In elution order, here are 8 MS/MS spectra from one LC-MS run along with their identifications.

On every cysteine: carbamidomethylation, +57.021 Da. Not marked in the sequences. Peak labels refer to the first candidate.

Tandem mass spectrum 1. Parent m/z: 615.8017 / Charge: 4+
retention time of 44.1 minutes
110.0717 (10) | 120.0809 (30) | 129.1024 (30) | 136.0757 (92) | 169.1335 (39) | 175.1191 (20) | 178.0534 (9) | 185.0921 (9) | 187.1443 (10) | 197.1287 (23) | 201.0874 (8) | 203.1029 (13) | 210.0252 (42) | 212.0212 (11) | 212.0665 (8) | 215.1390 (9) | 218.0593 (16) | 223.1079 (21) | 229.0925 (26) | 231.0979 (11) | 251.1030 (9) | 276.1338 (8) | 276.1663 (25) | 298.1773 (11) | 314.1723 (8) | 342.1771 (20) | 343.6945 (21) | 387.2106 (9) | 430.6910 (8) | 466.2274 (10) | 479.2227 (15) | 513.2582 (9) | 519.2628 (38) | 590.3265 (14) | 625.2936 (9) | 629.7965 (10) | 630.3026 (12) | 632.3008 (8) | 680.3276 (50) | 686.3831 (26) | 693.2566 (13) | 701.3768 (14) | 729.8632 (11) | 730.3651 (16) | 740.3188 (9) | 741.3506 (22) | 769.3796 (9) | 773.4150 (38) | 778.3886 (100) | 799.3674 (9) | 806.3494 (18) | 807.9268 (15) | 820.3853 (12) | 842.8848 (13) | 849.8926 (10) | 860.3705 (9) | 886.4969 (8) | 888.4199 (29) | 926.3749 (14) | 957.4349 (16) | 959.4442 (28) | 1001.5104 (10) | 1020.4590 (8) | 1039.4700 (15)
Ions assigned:
  175.1191 y1 +R
  590.3265 y5
  820.3853 y7 +DD
  957.4349 y8 +H
  479.2227 y8(2+)
  680.3276 y12(2+)
  729.8632 y13(2+) +V
  778.3886 y14(2+) +P
  519.2628 y14(3+)
  218.0593 b2 +GC
  806.3494 b7
  223.1079 y4-NH3(2+)
  1039.4700 y9-NH3
  769.3796 y14-H2O(2+)
  298.1773 internal-PVT
  314.1723 internal-AEI
  110.0717 immonium H
  120.0809 immonium F
  730.3651 y13(2+) isotope
Plausible peptides: {"GCFQAEIVPVTTTVHDDKGTER": "high, 99%"}
Modified residues: only the fixed ones
Chemical formula: C104H166N30O37S
Theoretical neutral mass: 2459.1751 Da
Bond coverage: 9 of 21
From protein: acetyl-CoA C-acetyltransferase (ACAA1, A0ABI7WP29)
Organism: Felis catus
Stretches of unproven order: G1-C2, F3-I7, T11-V14, K18-E21
Apparently also in the isolation window: NNLFTSSAGYR (2+, m/z 615.30): b2 229.0925, b3 342.1771, y7 741.3506, y8 888.4199, y9 1001.5104

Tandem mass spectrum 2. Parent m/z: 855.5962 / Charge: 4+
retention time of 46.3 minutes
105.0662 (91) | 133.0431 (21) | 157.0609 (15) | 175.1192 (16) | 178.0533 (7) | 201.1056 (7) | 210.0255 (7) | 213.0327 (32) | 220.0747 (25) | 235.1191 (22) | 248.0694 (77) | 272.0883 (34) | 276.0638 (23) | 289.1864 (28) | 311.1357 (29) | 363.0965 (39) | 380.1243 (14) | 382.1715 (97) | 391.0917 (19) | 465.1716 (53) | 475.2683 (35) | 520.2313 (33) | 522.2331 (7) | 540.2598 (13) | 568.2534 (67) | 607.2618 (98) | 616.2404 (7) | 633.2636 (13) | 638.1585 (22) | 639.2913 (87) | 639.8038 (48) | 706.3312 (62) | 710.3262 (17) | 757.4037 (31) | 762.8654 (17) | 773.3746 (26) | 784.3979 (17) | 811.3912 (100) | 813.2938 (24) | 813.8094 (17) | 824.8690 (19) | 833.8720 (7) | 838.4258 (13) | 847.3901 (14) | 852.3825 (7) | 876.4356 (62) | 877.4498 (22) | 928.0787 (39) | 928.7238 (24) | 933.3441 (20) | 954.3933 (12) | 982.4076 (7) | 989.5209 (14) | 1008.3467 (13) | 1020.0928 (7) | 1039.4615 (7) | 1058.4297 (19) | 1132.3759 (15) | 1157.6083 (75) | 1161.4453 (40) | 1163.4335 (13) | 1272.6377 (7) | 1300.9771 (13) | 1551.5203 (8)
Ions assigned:
  175.1192 y1 +R
  520.2313 y4 +GQC
  607.2618 y5 +S
  706.3312 y6 +V
  876.4356 y8 +GL
  989.5209 y9 +L
  1157.6083 y11 +PA
  1272.6377 y12 +D
  762.8654 y14(2+) +HD
  811.3912 y15(2+) +P
  928.0787 y26(3+)
  248.0694 b2 +SC
  363.0965 b3 +D
  638.1585 b5 +CD
  1300.9771 b24(2+)
  1008.3467 b18-NH3(2+)
  220.0747 a2
  391.0917 internal-DCD
  465.1716 internal-DPHD
  616.2404 internal-PMGSQD
  633.2636 internal-PHDDPA
  133.0431 immonium C(cam)
Plausible peptides: {"SCDCDPMGSQDGGRCDPHDDPALGLVSGQCR": "fairly high, 90%"}
Modified residues: only the fixed ones
Chemical formula: C131H207N45O53S5
Theoretical neutral mass: 3418.3489 Da
Bond coverage: 14 of 30
From protein: Laminin subunit beta 2 (LAMB2, A0ABI8ASV9)
Organism: Felis catus
Stretches of unproven order: S1-C2, C4-D5, P6-D16, H18-D19, P21-A22, G28-C30

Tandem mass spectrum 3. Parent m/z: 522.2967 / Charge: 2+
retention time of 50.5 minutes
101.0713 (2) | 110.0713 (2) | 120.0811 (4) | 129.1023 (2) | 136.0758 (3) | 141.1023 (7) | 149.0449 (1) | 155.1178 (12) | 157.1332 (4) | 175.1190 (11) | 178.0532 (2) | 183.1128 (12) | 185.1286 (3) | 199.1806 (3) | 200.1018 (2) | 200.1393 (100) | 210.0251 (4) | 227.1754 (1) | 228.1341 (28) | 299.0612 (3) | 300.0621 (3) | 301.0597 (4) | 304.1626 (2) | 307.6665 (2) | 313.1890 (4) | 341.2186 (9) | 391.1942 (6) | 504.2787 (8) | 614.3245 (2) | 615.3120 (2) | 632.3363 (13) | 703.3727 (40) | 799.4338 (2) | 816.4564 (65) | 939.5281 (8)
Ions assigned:
  175.1190 y1 +R
  304.1626 y2 +E
  391.1942 y3 +S
  504.2787 y4 +L
  632.3363 y5 +Q
  703.3727 y6 +A
  816.4564 y7 +L
  228.1341 b2 +NI
  341.2186 b3 +L
  614.3245 y5-H2O
  615.3120 y5-NH3
  307.6665 y5-H2O(2+)
  799.4338 y7-NH3
  200.1393 a2
  157.1332 internal-LA-CO
  185.1286 internal-LA
  199.1806 internal-IL-CO
  200.1018 internal-AQ
  227.1754 internal-IL
  313.1890 internal-LAQ
  101.0713 immonium Q
Plausible peptides: {"NILAQLSER": "high, 99%"}
Modified residues: none
Chemical formula: C44H78N14O15
Theoretical neutral mass: 1042.5771 Da
Bond coverage: 7 of 8
From protein: Laminin subunit alpha 5 (LAMA5, A0ABI7WF80)
Organism: Felis catus
Stretches of unproven order: N1-I2

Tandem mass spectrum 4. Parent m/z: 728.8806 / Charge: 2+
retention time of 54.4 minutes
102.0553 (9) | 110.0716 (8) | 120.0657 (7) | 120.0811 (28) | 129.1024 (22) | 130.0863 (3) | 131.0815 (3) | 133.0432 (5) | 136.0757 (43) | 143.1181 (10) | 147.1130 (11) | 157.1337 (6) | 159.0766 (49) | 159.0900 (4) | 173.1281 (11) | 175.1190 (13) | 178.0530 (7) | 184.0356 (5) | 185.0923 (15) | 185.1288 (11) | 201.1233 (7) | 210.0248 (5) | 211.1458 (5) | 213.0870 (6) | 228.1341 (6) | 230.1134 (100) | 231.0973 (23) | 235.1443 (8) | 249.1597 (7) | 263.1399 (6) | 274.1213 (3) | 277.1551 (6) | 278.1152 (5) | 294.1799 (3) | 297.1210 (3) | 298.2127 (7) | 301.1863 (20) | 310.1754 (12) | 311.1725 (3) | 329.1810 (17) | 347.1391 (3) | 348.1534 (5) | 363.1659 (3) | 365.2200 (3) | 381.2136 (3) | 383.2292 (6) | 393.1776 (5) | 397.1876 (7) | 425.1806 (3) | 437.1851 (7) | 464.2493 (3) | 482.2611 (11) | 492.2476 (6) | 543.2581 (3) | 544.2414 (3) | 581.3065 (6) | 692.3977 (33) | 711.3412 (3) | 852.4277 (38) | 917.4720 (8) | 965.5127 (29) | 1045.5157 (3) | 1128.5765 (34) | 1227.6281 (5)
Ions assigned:
  147.1130 y1 +K
  310.1754 y2 +Y
  381.2136 y3 +A
  482.2611 y4 +T
  692.3977 y6 +PL
  852.4277 y7 +C
  965.5127 y8 +L
  1128.5765 y9 +Y
  159.0766 b2 +TG
  230.1134 b3 +A
  329.1810 b4 +V
  492.2476 b5 +Y
  129.1024 y1-H2O
  130.0863 y1-NH3
  464.2493 y4-H2O
  311.1725 b4-H2O
  131.0815 a2
  301.1863 a4
  211.1458 internal-PL
  228.1341 internal-GAV
  235.1443 internal-VY-CO
  249.1597 internal-YL-CO
  263.1399 internal-VY
  274.1213 internal-LC
  277.1551 internal-YL
  383.2292 internal-PLTA
  437.1851 internal-YLC
  133.0432 immonium C(cam)
  136.0757 immonium Y
Plausible peptides: {"TGAVYLCPLTAYK": "high, 99%"}
Modified residues: only the fixed ones
Chemical formula: C67H105N15O19S
Theoretical neutral mass: 1455.7432 Da
Bond coverage: 10 of 12
From protein: Integrin subunit alpha 3 (ITGA3, A0ABI7Z194)
Organism: Felis catus
Stretches of unproven order: T1-G2, P8-L9

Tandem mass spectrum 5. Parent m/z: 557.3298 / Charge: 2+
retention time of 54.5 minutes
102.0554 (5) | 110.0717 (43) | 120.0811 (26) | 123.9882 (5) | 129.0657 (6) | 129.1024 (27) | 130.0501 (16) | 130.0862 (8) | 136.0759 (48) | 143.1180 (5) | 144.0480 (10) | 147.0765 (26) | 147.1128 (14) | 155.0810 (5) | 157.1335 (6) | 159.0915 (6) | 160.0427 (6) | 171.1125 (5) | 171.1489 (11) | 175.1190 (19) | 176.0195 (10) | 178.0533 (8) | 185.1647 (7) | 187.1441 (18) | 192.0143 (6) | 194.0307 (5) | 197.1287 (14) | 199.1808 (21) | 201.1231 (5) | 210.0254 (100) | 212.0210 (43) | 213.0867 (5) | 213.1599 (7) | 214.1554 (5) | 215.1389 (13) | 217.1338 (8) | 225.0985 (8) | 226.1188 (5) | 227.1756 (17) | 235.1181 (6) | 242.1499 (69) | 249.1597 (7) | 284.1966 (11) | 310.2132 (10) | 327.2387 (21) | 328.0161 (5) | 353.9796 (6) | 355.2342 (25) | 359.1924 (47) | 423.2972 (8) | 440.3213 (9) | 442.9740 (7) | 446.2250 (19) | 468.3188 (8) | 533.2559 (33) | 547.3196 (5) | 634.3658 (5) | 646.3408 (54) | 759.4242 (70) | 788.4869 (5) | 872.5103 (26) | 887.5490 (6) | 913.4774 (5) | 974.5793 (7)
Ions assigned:
  147.1128 y1 +K
  359.1924 y3 +PD
  446.2250 y4 +S
  533.2559 y5 +S
  646.3408 y6 +L
  759.4242 y7 +L
  872.5103 y8 +L
  129.0657 b2 +AG
  242.1499 b3 +L
  355.2342 b4 +L
  468.3188 b5 +L
  129.1024 y1-H2O
  130.0862 y1-NH3
  214.1554 a3
  327.2387 a4
  440.3213 a5
  284.1966 internal-GLL
Plausible peptides: {"AGLLLLSSPDK": "high, 99%"}
Modified residues: none
Chemical formula: C50H88N12O16
Theoretical neutral mass: 1112.6441 Da
Bond coverage: 8 of 10
From protein: Inter-alpha-trypsin inhibitor heavy chain 4 (ITIH4, A0ABI7XZM6)
Organism: Felis catus
Stretches of unproven order: A1-G2, P9-D10

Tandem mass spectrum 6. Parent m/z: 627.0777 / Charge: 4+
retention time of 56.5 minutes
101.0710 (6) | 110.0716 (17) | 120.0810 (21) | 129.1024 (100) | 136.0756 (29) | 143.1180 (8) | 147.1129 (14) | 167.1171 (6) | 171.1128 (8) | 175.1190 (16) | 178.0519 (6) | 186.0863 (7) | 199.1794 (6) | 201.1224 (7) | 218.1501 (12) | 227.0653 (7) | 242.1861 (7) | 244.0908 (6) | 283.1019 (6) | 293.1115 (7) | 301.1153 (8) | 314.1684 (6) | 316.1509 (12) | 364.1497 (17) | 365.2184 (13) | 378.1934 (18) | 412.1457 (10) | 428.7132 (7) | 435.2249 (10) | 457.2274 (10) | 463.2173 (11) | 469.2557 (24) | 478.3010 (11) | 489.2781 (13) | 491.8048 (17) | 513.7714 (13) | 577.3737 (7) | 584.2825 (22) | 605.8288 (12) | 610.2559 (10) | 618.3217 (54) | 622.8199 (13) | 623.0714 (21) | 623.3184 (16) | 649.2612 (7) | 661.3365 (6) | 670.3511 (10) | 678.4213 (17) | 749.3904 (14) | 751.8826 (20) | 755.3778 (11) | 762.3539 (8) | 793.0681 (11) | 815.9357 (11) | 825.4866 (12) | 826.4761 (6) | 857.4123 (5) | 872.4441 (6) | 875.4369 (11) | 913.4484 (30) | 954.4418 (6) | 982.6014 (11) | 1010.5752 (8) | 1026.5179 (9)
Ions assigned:
  175.1190 y1 +R
  489.2781 y4 +SNI
  618.3217 y5 +E
  755.3778 y6 +H
  378.1934 y6(2+)
  428.7132 y7(2+) +T
  913.4484 y8 +G
  457.2274 y8(2+)
  513.7714 y9(2+) +I
  605.8288 y11(2+) +AL
  670.3511 y12(2+) +E
  751.8826 y13(2+) +Y
  815.9357 y14(2+) +K
  749.3904 y19(3+)
  793.0681 y20(3+) +M
  649.2612 b5
  762.3539 b6 +I
  875.4369 b7 +L
  622.8199 precursor-NH3(4+)
  143.1180 internal-IG-CO
  171.1128 internal-IG
  242.1861 internal-LK
  293.1115 internal-YE
  314.1684 internal-EAL
  364.1497 internal-YEA
  110.0716 immonium H
  136.0756 immonium Y
  623.0714 precursor-NH3(4+) isotope
  623.3184 precursor-NH3(4+) 2nd isotope
Plausible peptides: {"KMMEEILKYEALIGTHESNIR": "high, 99%"}
Modified residues: none
Chemical formula: C109H181N29O34S2
Theoretical neutral mass: 2504.2767 Da
Bond coverage: 15 of 20
From protein: Fibrinogen C-terminal domain-containing protein (FGG, A0ABI7YZQ5)
Organism: Felis catus
Stretches of unproven order: M3-E5, A11-L12, S18-I20

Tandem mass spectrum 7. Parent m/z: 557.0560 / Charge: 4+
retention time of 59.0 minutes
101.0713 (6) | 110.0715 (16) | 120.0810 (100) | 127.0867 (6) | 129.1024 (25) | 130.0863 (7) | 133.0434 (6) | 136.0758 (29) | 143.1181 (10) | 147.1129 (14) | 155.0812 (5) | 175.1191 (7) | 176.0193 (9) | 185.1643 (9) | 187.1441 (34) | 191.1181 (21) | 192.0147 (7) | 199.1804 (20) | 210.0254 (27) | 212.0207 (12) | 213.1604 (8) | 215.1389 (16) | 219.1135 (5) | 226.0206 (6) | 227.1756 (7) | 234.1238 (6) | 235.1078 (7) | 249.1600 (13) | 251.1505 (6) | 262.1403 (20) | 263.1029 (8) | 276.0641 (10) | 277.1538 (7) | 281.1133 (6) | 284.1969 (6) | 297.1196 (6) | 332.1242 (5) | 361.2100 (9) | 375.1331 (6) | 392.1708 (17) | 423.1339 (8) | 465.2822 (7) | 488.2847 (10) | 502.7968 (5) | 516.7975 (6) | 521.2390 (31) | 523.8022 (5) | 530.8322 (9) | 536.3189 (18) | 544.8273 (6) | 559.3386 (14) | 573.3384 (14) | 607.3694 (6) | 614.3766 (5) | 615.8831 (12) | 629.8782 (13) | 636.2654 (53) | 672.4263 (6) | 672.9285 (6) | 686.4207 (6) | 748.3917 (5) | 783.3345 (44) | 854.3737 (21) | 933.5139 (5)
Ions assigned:
  147.1129 y1 +K
  262.1403 y2 +D
  361.2100 y3 +V
  521.2390 y4 +C
  636.2654 y5 +D
  783.3345 y6 +F
  392.1708 y6(2+)
  854.3737 y7 +A
  215.1389 b2 +TL
  465.2822 b4 +LH
  536.3189 b5 +A
  748.3917 b7 +PD
  488.2847 b9(2+) +KV
  544.8273 b10(2+) +I
  629.8782 b12(2+) +IG
  686.4207 b13(2+) +L
  129.1024 y1-H2O
  130.0863 y1-NH3
  187.1441 a2
  185.1643 internal-VI-CO
  191.1181 internal-AF-CO
  199.1804 internal-LL-CO
  213.1604 internal-VI
  219.1135 internal-AF
  227.1756 internal-LL
  235.1078 internal-FD-CO
  251.1505 internal-LH
  263.1029 internal-FD
  276.0641 internal-DC
  284.1969 internal-IIG
  375.1331 internal-DCV
  423.1339 internal-FDC
  110.0715 immonium H
  120.0810 immonium F
  133.0434 immonium C(cam)
Plausible peptides: {"TLLHAPDKVIIGLAFDCVDK": "high, 99%"}
Modified residues: only the fixed ones
Chemical formula: C101H165N25O29S
Theoretical neutral mass: 2224.1926 Da
Bond coverage: 14 of 19
From protein: Nidogen 1 (NID1, A0ABI7YTU5)
Organism: Felis catus
Stretches of unproven order: T1-L2, L3-H4, P6-D7, K8-V9, I11-G12

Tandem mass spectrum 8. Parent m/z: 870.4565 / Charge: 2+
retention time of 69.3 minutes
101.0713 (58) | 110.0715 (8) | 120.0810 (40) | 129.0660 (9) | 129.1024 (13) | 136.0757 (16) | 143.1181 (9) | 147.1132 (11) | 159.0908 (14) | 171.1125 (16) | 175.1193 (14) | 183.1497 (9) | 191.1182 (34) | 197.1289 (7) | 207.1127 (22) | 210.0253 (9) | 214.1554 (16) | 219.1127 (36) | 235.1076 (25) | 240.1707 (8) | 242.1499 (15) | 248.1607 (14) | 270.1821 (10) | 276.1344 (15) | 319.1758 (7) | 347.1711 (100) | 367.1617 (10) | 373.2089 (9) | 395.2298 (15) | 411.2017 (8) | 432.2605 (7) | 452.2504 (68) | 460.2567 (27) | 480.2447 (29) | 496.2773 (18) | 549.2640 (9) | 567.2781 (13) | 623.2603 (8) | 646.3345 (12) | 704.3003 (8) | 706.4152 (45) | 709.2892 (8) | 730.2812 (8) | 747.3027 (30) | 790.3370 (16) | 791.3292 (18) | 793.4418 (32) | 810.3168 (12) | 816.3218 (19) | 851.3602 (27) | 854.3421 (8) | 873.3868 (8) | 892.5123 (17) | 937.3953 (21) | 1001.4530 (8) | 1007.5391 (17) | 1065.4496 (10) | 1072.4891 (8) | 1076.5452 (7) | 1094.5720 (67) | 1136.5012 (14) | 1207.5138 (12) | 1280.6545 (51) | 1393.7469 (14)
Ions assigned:
  147.1132 y1 +K
  248.1607 y2 +T
  395.2298 y3 +F
  496.2773 y4 +T
  706.4152 y6 +PL
  793.4418 y7 +S
  892.5123 y8 +V
  1007.5391 y9 +D
  1094.5720 y10 +S
  1280.6545 y11 +W
  1393.7469 y12 +L
  219.1127 b2 +AF
  347.1711 b3 +Q
  460.2567 b4 +L
  646.3345 b5 +W
  129.1024 y1-H2O
  191.1182 a2
  319.1758 a3
  432.2605 a4
  214.1554 internal-QL-CO
  242.1499 internal-QL
  276.1344 internal-FQ
  101.0713 immonium Q
  120.0810 immonium F
  159.0908 immonium W
Plausible peptides: {"AFQLWSDVSPLTFTK": "high, 99%"}
Modified residues: none
Chemical formula: C83H122N18O23
Theoretical neutral mass: 1738.8930 Da
Bond coverage: 12 of 14
From protein: interstitial collagenase (MMP1, A0ABI7YIQ9)
Organism: Felis catus
Stretches of unproven order: A1-F2, P10-L11

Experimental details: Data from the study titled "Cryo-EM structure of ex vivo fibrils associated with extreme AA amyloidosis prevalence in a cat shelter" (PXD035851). Sampled organism(s): Felis catus. AA amyloid fibrils were extracted post-mortem from the kidney of a domestic short hair cat that died of renal failure in a shelter with high AA amyloidosis prevalence. The fibril extract was analysed by cryo-EM for structure and by LC-MS/MS to identify the fibril protein (serum amyloid A). There is a single proteomics run and no comparison groups. Sample conditions: strain: domestic short hair; material: kidney; health: AA amyloidosis with renal failure; setting: animal shelter. For digestion, trypsin was used. For these measurements the instrument was Q Exactive and fragmentation was done by HCD.